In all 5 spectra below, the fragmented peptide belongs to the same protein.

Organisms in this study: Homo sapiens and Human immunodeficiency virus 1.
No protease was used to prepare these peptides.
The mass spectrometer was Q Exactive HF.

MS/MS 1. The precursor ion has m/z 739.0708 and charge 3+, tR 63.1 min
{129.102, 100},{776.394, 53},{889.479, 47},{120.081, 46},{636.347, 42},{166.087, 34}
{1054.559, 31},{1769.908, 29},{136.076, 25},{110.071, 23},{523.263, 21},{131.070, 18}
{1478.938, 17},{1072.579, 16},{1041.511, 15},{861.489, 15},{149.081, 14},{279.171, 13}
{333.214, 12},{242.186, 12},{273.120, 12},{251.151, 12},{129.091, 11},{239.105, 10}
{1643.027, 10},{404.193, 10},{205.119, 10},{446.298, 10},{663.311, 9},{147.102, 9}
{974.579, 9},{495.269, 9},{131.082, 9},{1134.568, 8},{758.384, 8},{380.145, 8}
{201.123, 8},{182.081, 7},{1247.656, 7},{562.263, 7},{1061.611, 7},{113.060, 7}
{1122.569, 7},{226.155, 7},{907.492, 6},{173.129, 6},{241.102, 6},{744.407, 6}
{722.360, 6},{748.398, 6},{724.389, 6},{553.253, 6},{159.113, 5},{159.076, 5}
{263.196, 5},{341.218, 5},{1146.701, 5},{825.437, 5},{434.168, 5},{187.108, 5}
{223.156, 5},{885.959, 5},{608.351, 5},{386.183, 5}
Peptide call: SANLHLPKLSISETYDLKSV (99%)
Assignments:
110.071 → H immonium
131.082 → a2
136.076 → Y immonium
159.076 → b2
187.108 → y2-18
205.119 → y2
273.120 → b3
333.214 → y3
380.145 → int. TYD
446.298 → y4
495.269 → a5
523.263 → b5
608.351 → a6
636.347 → b6
724.389 → y6
825.437 → y7
861.489 → b8
974.579 → b9
1041.511 → y9
1061.611 → b10
1769.908 → b16

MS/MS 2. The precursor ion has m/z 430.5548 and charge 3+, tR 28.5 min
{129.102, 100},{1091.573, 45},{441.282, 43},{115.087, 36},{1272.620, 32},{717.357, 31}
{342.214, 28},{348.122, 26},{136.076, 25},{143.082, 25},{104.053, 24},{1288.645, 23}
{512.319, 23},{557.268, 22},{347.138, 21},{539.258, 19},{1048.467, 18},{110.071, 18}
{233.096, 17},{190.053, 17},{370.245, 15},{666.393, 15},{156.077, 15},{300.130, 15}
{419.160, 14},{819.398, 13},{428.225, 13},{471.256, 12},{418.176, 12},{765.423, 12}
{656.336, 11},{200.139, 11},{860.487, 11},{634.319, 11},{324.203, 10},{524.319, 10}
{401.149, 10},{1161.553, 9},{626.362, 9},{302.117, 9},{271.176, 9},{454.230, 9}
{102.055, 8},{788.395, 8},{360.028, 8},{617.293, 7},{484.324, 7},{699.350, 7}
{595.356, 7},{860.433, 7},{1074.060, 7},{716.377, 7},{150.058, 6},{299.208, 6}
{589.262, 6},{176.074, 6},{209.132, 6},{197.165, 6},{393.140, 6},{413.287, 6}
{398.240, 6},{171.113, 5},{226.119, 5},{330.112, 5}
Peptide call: KINDYVEKGSH (99%)
Assignments:
102.055 → E immonium
110.071 → H immonium
136.076 → Y immonium
156.077 → y1
300.130 → y3
393.140 → int. NDY
428.225 → y4
454.230 → b4-17
471.256 → b4
539.258 → y5-18
557.268 → y5
617.293 → b5-17
634.319 → b5
656.336 → y6
819.398 → y7
1048.467 → y9
1161.553 → y10

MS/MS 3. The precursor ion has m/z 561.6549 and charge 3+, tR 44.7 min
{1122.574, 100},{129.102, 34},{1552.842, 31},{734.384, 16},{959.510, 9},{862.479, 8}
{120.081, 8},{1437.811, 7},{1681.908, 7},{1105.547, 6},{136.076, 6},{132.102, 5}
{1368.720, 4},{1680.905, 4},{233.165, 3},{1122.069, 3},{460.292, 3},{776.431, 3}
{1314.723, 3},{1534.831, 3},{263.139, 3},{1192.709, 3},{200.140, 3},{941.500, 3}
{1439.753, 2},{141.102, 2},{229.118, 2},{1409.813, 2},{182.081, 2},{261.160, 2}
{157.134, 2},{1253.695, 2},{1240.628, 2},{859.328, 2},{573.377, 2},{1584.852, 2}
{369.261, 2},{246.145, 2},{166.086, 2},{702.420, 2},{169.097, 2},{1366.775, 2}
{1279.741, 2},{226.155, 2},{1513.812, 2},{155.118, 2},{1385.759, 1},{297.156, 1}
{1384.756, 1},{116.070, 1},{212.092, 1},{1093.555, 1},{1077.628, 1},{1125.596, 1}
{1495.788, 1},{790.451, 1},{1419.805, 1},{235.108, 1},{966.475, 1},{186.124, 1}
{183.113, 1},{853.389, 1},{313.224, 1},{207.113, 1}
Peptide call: LAKFLEKKYASSANL (99%)
Assignments:
120.081 → F immonium
132.102 → y1
136.076 → Y immonium
157.134 → a2
229.118 → y2-17
246.145 → y2
313.224 → b3
460.292 → b4
573.377 → b5
702.420 → b6
776.431 → b14(2+)
1093.555 → y10-17
1192.709 → b10
1279.741 → b11
1366.775 → b12
1409.813 → a13
1419.805 → b13-18
1437.811 → b13
1534.831 → b14-17
1552.842 → y14-17

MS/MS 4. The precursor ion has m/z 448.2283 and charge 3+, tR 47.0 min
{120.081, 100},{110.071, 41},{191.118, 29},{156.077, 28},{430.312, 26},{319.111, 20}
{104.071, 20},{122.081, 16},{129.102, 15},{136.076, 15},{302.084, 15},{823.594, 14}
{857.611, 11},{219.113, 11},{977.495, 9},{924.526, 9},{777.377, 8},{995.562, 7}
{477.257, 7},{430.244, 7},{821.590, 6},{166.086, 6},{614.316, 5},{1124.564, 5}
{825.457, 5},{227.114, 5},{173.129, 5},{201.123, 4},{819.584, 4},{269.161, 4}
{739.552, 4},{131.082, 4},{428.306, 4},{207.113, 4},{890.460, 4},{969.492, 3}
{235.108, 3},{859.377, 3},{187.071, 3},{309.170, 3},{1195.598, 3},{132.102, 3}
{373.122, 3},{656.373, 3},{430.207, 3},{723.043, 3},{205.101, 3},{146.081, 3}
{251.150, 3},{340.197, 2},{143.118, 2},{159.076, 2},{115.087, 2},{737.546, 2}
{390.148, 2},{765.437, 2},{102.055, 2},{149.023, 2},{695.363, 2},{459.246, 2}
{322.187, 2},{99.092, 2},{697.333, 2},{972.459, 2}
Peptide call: FAFSIYHHLAH (99%)
Assignments:
110.071 → H immonium
120.081 → F immonium
136.076 → Y immonium
156.077 → y1
173.129 → int. SI-28
191.118 → a2
201.123 → int. SI
207.113 → int. FS-28
219.113 → b2
227.114 → y2
235.108 → int. FS
251.150 → int. HL
322.187 → y3-18
340.197 → y3
459.246 → y4-18
477.257 → y4
614.316 → y5
777.377 → y6
890.460 → y7
977.495 → y8
1124.564 → y9
1195.598 → y10

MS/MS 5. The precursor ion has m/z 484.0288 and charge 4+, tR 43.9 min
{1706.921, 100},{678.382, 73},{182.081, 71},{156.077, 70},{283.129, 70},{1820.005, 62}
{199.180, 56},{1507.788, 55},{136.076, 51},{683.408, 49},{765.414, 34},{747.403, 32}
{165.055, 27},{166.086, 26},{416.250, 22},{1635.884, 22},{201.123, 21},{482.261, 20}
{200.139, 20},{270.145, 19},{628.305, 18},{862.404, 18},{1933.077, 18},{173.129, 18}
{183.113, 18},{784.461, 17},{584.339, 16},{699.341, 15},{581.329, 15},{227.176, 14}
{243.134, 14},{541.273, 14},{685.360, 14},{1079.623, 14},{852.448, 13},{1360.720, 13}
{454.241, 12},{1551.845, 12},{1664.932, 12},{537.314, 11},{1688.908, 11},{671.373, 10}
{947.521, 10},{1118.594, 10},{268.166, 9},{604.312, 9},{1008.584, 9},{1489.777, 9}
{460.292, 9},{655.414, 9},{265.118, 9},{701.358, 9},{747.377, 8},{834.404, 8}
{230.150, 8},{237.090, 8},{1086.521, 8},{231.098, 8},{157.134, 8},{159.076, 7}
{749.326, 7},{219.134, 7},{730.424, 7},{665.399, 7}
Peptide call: LLAKFLEKKYASSANLH (99%)
Assignments:
136.076 → Y immonium
156.077 → y1
159.076 → int. AS
199.180 → a2
200.139 → int. AK
227.176 → b2
243.134 → int. LE
454.241 → y4
460.292 → int. LAKF
541.273 → y5
628.305 → y6
699.341 → y7
862.404 → y8
1118.594 → y10
1360.720 → y12
1489.777 → y13-18
1507.788 → y13
1635.884 → y14
1664.932 → b15
1688.908 → y15-18
1706.921 → y15
1820.005 → y16
1933.077 → precursor

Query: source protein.
Alpha-1-antiproteinase (SERPINA1, P34955, Bos taurus).

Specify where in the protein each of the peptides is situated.
FAFSIYHHLAH (55-65), KINDYVEKGSH (178-188), LLAKFLEKKYASSANLH (293-309), LAKFLEKKYASSANL (294-308), SANLHLPKLSISETYDLKSV (305-324).

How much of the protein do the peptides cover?
The coverage comes to 54 of 416 residues, or 13%.